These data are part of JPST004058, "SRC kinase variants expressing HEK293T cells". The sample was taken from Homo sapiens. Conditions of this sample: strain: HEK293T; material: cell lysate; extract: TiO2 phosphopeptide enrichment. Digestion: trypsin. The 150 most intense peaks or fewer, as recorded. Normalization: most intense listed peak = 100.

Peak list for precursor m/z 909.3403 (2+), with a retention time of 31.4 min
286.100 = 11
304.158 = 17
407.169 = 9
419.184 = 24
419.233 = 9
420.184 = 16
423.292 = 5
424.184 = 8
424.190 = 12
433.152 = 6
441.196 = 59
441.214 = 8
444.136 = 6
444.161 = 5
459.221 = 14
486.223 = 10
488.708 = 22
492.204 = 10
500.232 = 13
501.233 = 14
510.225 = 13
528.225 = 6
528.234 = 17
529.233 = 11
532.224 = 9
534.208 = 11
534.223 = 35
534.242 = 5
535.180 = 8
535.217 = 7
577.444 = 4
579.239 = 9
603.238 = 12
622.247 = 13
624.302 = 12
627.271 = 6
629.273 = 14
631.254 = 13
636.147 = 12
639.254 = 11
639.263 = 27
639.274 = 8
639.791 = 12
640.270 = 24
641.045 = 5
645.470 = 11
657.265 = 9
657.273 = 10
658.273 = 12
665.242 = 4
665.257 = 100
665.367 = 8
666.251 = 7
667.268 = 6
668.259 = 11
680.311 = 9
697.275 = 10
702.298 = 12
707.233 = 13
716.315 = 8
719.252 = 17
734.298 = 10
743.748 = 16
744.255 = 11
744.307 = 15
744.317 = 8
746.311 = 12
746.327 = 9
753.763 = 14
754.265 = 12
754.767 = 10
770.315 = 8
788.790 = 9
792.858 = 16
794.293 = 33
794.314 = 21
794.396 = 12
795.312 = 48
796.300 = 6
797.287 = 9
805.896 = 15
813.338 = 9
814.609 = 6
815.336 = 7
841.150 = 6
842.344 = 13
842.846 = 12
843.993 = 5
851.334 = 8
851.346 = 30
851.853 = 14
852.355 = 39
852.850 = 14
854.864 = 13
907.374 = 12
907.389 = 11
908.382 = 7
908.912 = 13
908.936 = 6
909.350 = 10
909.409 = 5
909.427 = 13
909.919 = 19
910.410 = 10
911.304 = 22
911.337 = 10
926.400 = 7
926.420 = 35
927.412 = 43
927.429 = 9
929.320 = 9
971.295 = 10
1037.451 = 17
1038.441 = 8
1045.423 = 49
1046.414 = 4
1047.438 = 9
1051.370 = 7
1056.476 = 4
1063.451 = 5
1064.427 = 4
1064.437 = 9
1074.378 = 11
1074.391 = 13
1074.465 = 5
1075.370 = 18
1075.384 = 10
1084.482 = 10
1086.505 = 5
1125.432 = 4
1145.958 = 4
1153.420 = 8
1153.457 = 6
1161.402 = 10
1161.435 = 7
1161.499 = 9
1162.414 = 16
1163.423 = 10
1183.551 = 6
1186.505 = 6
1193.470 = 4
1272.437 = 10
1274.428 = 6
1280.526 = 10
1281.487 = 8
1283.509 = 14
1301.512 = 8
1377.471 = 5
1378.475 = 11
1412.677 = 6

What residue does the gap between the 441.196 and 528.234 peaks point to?
For a gap of 87.038, the match is serine (S), with residue mass 87.032.

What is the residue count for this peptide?
It has 15 residues.

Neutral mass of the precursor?
By the relation M = (m/z − 1.00728) × 2, M is 1816.666 Da.

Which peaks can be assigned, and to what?
304.158: y2 +ER | 419.184: y3 +D | 534.223: y4 +D | 665.257: y5 +M | 794.293: y6 +E | 907.389: y7 +L | 1074.378: y8 +S[+79.9663] | 1161.402: y9 +S | 1377.471: y11 +SE | 753.763: y12++ +E | 797.287: y13++ +S | 441.196: b4 | 528.234: b5 +S | 657.273: b6 +E | 744.307: b7 +S | 911.304: b8 +S[+79.9663] | 1153.420: b10 +LE | 488.708: y8-H3PO4++ | 1063.451: y9-H3PO4 | 532.224: y9-H3PO4++ | 1272.437: y10-H2O | 510.225: b5-H2O | 639.263: b6-H2O | 813.338: b8-H3PO4 | 926.420: b9-H3PO4 | 1186.505: b11-H3PO4 | 1301.512: b12-H3PO4 | 500.232: a5 | 629.273: a6 | 1125.432: a10 | 529.233: b5 13C | 754.265: y12++ 13C | 754.767: y12++ 13C2 | 927.429: b9-H3PO4 13C

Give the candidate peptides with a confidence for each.
[-17.0265]-QLSESESS[+79.9663]LEMDDER, probability 0.98

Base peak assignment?
You are looking at y5 at m/z 665.257, which corresponds to the last 5 residues (MDDER), charge 1+.

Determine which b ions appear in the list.
b4, b5, b6, b7, b8 and b10.

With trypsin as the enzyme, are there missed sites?
It has none.

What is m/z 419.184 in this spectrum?
The signal at m/z 419.184 corresponds to y3, namely the last 3 residues (DER), charge 1+.